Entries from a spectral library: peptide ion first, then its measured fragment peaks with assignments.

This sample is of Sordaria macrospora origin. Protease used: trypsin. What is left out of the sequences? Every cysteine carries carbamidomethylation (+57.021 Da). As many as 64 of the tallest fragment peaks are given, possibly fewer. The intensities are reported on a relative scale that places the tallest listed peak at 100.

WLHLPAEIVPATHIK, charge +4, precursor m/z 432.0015
120.079 2
129.102 4 y1-H2O
130.086 2 y1-NH3
132.081 8
141.102 5 internal PA-CO
147.113 6 y1
159.091 11 W immonium
169.097 6 internal PA
170.060 7
185.165 5 internal IV-CO
197.128 3 internal VP
201.087 2 internal AE
213.159 2 internal IV
215.139 4 internal EI-CO
223.155 5 internal LH-CO
239.114 4 internal TH
243.134 4 internal EI
251.151 12 internal LH
259.123 1
260.196 3 y2
298.139 9 internal PAE
310.151 6 internal ATH
334.201 2
338.145 2
352.199 3 internal THI
361.198 2
364.234 4 internal LHL
379.208 5
383.227 3
389.192 4
392.229 6
397.256 6 y3
407.203 19 internal PATH
411.224 9 internal LPAE
414.080 4
419.229 4
420.200 8
423.235 1 internal ATHI
424.228 2 b7^2
424.726 2
437.228 27 b3
492.294 7
498.305 13 y4
502.277 2
505.292 6
520.288 17 internal PATHI
522.316 5 a4
533.287 10
548.277 3
550.314 18 b4
569.341 18 y5
648.383 12 y6-H2O
661.367 6
666.393 100 y6
701.373 4
718.402 7 b6
734.354 2
765.465 5 y7
774.440 2
819.443 2
830.421 16
847.445 31 b7
943.502 1
960.521 3 b8
Match probability: 0.99

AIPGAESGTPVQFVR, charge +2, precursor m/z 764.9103
120.081 1 F immonium
126.451 1
126.472 1
127.086 4 internal PG-CO
129.066 1 internal GA
155.081 27 internal PG
157.133 14 a2
172.107 2
175.118 11 y1
185.128 4 b2
198.123 4
201.086 4 internal AE
226.118 35 internal PGA
258.108 3 internal GAE
274.187 5 y2
297.154 2
309.156 6
327.165 10
337.148 3
355.160 38 internal PGAE
379.161 1
414.197 1
421.254 8 y3
424.179 6
442.192 11 internal PGAES
481.205 2
499.215 4 internal PGAESG
549.314 10 y4
564.244 3
572.268 2
582.252 18
600.261 9
615.322 1 y12-H2O^2
650.831 1
654.839 2
663.842 24 y13-H2O^2
672.848 86 y13^2
745.436 100 y6
796.386 2
802.462 2
846.483 19 y7
885.491 2 y8-H2O
903.503 60 y8
924.439 2
972.528 10 y9-H2O
990.535 82 y9
991.509 1
1101.562 5 y10-H2O
1119.576 40 y10
1170.580 1
1172.569 2
1190.611 23 y11
1247.642 44 y12
1344.685 26 y13
Match probability: 0.99

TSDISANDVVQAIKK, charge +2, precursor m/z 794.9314
129.102 13 y1-H2O
130.087 4 y1-NH3
143.082 2
147.113 6 y1
161.092 7 a2
171.077 6 b2-H2O
189.087 8 b2
201.123 16 internal IS
229.118 3 internal DI
257.197 3 y2-H2O
275.208 15 y2
286.103 29 b3-H2O
298.140 2 internal SDI-H2O
299.171 2 internal VQA
301.814 5
304.113 66 b3
316.150 5 internal SDI
329.145 2 internal NDV
371.192 2
373.136 2
388.146 3 internal SAND
388.292 5 y3
389.203 18 a4
391.145 3
417.198 7 b4
426.159 2
444.173 5
459.329 12 y4
486.217 4 b5-H2O
487.214 2
504.227 5 b5
513.265 2
539.245 2
543.316 2 y10^2
557.258 3 b6-H2O
570.361 3 y5-NH3
586.835 9 y11^2
587.389 12 y5
627.309 3
643.382 6 y12^2
686.456 14 y6
700.888 7 y13^2
744.401 3 y14^2
767.369 2
768.357 2
785.375 5
785.523 13 y7
785.932 4 p-H2O^2
786.415 2 p-NH3^2
804.339 3 b8
898.463 4
900.553 14 y8
903.392 2
997.569 2 y9-NH3
1014.594 41 y9
1068.596 3 y10-NH3
1085.637 42 y10
1137.621 3
1154.636 5
1155.639 6 y11-NH3
1172.662 100 y11
1201.543 3
1285.732 9
1400.776 8 y13
Match probability: 0.99

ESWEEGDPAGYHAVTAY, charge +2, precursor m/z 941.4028
136.075 8 Y immonium
138.055 7
145.098 9 internal TA-CO
159.092 100 W immonium
170.060 6
173.092 20 internal TA
182.081 16 y1
187.087 16
199.072 7 b2-H2O
199.180 9
204.086 7
217.082 6 b2
227.175 39
241.081 7 internal EE-H2O
253.118 7 y2
259.092 12 internal EE
274.118 9 internal SW
288.133 5 internal WE-CO
299.103 12
301.788 5
316.129 32 internal WE
340.259 18
341.218 7
354.165 4 y3
357.154 10
367.139 25
385.151 46 b3-H2O
403.161 14 b3
413.129 12
428.143 5
429.189 5 internal AGYH
445.172 7 internal WEE
514.192 18 b4-H2O
526.240 10 internal PAGYH
532.198 11 b4
597.279 25 internal PAGYHA
600.186 4
661.334 16 y6
696.345 32
698.292 5
769.323 17
779.381 14
797.402 16
850.414 13
868.416 34
881.408 10 y8
887.470 5
898.362 14
951.432 5
969.434 5
997.437 12
1031.486 9 y10-H2O
1040.469 13
1049.507 97 y10
1164.516 5 y11
1221.551 27 y12
1250.537 16
1313.548 6
1314.546 41
1332.586 6 y13-H2O
1350.601 28 y13
1429.558 13 b13
1479.650 19 y14
1528.611 5 b14
Match probability: 0.99

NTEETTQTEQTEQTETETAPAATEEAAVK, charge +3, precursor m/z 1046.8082
216.090 7
230.113 2 internal TQ
231.097 7 internal TE
240.133 2 internal APA
246.180 2 y2
259.093 2 internal EE
314.134 7 internal ETT-H2O
327.129 3 b3-H2O
332.143 2 internal ETT
341.144 3 internal QTE-H2O
342.130 3 internal TEE-H2O
345.138 2 b3
359.154 3 internal QTE
360.137 3 internal TEE
388.252 2 y4
425.167 2
442.191 2
443.177 3
456.170 2 b4-H2O
460.205 2 internal ETTQ
474.181 5 b4
517.295 3 y5
553.224 3
557.218 2 b5-H2O
571.235 5
575.230 3 b5
589.247 2
599.261 3 internal PAATEE
640.255 3
646.340 2 y6
654.272 2
658.268 5 b6-H2O
670.301 4
672.283 4
676.276 2 b6
717.297 1
723.325 3
741.340 9
747.385 4 y7
783.314 2
786.318 2 b7-H2O
787.310 2 b7-NH3
801.331 3
804.334 3 b7
818.430 4 y8
819.421 2
840.417 4
841.399 3
887.360 2 b8-H2O
888.354 3 b8-NH3
889.450 4 y9
905.380 4 b8
929.384 4
947.400 2
986.510 100 y10
1016.401 2 b9-H2O
1017.423 2
1031.419 2
1057.551 16 y11
1158.601 15 y12
1160.579 3
1162.475 2 b10
1287.614 7
1388.691 8 y14
Match probability: 0.99

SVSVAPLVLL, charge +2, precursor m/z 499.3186
70.065 3 P immonium
72.089 3
85.102 8
101.060 2
111.044 5
114.091 1 y1-H2O
129.054 10
132.102 21 y1
141.165 9
143.155 23
147.065 8
159.113 56 a2
169.096 1 b2-H2O
171.186 100
183.149 4
185.164 4
187.107 21 b2
197.226 1
199.180 2
211.143 15
213.159 5
228.170 1
240.133 2 internal SVA-H2O
245.186 26 y2
256.128 9 b3-H2O
258.144 3 internal SVA
274.138 4 b3
282.180 5 internal APL
282.216 5
310.212 22 internal PLV
327.165 2
337.185 3
353.254 4
355.196 9 b4-H2O
357.210 1 internal VSVA
373.207 3 b4
379.233 6
381.251 7 internal VAPL
395.303 1
397.242 4
408.222 3
423.298 5 internal PLVL
426.235 9 b5-H2O
444.245 6 b5
450.271 7
468.280 4
478.301 4
494.331 2
496.309 1
512.306 2
523.284 1 b6-H2O
539.352 1
541.294 3 b6
549.340 7
554.389 4 y5
567.352 6
618.357 3
625.424 2 y6
636.367 5 b7-H2O
654.381 6 b7
662.426 1
717.433 1
735.437 4 b8-H2O
753.442 4 b8
Match probability: 0.99